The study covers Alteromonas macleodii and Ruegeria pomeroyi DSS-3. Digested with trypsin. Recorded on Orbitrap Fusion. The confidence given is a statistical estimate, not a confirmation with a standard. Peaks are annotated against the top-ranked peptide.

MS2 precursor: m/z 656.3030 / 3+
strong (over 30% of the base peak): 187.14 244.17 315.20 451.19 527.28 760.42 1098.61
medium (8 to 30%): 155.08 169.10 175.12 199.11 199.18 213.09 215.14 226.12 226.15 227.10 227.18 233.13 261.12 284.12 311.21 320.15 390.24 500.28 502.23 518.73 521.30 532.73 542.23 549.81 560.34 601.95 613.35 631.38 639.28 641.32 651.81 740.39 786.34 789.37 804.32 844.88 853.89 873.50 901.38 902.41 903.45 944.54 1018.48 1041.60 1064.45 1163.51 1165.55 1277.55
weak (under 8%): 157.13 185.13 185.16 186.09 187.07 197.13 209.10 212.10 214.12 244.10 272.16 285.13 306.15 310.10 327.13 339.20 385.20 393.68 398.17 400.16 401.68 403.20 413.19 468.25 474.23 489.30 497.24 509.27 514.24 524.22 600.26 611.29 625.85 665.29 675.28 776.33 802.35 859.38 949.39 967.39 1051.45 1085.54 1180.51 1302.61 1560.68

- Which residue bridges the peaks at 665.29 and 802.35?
  It works out to 137.06, which fits histidine (H) (residue mass 137.06).

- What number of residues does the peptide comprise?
  Number of residues: 17.

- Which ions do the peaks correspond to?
  244.17 (y2) | 527.28 (y5) | 315.20 (y3) | 641.32 (y6) | 639.28 (internal-PEGFAH) | 284.12 (internal-PEG) | 1018.48 (y9) | 226.15 (y2-H2O) | 233.13 (a2) | 1165.55 (y10) | 532.73 (b9++) | 601.95 (y16+++) | 902.41 (y16++) | 789.37 (y14++) | 261.12 (b2) | 740.39 (y7) | 853.89 (y15++) | 651.81 (y11++) | 1064.45 (b9) | 502.23 (internal-PEGFA) | 844.88 (y15-H2O++) | 398.17 (internal-NPDA) | 802.35 (b7) | 327.13 (internal-NPD) | 413.19 (internal-GFAH) | 1302.61 (y11) | 665.29 (b6) | 400.16 (internal-HFD) | 474.23 (internal-YVNP) | 509.27 (y5-H2O) | 401.68 (b7++)

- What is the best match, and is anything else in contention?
  YPEGFAHFDYVNPDAPK
Match confidence: very strong
Other contenders: -
Further peaks fit a co-eluting peptide: TLGPALEAAVTAAK [z=2] - 215.14 (b2) | 272.16 (b3) | 489.30 (y5) | 560.34 (y6) | 631.38 (y7) | 760.42 (y8) | 873.50 (y9) | 944.54 (y10) | 1041.60 (y11) | 1098.61 (y12)